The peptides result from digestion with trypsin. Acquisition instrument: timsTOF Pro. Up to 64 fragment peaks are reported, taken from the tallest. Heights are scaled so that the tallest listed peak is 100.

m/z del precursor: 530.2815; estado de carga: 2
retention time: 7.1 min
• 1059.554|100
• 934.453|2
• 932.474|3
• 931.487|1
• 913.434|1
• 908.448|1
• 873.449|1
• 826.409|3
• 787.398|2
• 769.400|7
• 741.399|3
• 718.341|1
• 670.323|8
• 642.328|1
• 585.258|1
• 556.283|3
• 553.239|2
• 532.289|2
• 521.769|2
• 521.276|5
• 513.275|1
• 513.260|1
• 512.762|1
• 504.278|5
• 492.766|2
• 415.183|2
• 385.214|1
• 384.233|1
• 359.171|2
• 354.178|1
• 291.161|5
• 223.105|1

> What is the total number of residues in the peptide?
It contains 10 residues.

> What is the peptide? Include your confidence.
GNRLDNVGSK (prob. 0.99)

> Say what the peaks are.
291.161 (y3 +GSK) | 504.278 (y5 +NV) | 556.283 (b5) | 670.323 (b6 +N) | 769.400 (b7 +V) | 826.409 (b8 +G) | 913.434 (b9 +S) | 492.766 (y9-H2O++) | 642.328 (a6) | 741.399 (a7) | 521.276 (precursor-H2O++) | 521.769 (precursor-NH3++) | 1059.554 (precursor) | 384.233 (internal NRL) | 385.214 (internal RLD)

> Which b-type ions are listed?
b5, b6, b7, b8 and b9.

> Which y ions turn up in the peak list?
y3 and y5.

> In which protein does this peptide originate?
Protein SCO1/2 (SAMN05444388_101251, A0A1M5G4L4), residues 37 to 46.